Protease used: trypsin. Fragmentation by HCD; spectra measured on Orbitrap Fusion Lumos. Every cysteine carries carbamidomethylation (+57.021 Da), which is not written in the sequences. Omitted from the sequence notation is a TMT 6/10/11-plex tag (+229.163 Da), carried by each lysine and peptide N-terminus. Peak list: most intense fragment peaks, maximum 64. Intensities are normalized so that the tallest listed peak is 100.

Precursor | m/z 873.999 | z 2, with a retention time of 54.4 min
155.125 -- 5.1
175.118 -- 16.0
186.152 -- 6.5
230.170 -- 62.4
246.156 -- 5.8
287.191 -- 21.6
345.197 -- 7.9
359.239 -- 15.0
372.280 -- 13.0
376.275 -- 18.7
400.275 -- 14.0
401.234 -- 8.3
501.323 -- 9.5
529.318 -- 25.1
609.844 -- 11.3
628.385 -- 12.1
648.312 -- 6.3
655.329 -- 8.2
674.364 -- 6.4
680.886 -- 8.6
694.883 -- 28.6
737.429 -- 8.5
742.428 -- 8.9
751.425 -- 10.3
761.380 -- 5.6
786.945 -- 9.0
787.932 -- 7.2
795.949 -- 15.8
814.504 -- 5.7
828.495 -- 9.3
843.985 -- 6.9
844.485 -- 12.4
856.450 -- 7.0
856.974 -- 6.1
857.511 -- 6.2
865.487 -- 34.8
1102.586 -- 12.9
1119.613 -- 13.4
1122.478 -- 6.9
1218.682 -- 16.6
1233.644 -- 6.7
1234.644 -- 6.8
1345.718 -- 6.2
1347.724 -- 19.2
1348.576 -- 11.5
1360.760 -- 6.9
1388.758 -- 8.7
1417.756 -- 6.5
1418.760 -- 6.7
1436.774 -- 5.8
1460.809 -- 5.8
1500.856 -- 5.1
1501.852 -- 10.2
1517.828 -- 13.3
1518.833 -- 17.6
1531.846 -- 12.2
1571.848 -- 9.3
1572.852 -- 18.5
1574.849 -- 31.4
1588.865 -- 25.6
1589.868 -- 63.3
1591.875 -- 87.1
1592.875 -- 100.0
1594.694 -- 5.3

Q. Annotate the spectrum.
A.
whole tag	230.17
parent-NH3^2	865.49
b8^2	694.88
b3	529.32
b1	287.19
y9	1347.72
y8	1218.68
y1	175.12
y3	359.24
b2	400.28
y7	1119.61
a2	372.28
y7-NH3	1102.59
b4	628.39
y8^2	609.84
b9^2	751.43
b9	1501.85
a3	501.32
b10^2	786.95
b5	742.43
b8	1388.76
a8	1360.76
y9^2	674.36
y5	648.31
y2	246.16
y10	1460.81
internal NKCE	761.38

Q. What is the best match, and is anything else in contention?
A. GLEVNKCEIAR [99%]

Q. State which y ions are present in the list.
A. y1, y2, y3, y5, y7, y8, y9 and y10.

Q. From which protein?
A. Coronin-1A (CORO1A, P31146, Homo sapiens), residues 326 to 336; number of other genes with the same peptide: 1.

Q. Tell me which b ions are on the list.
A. b1, b2, b3, b4, b5, b8, b9 and b10.

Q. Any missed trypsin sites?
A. Yes; the enzyme missed 1, after K6.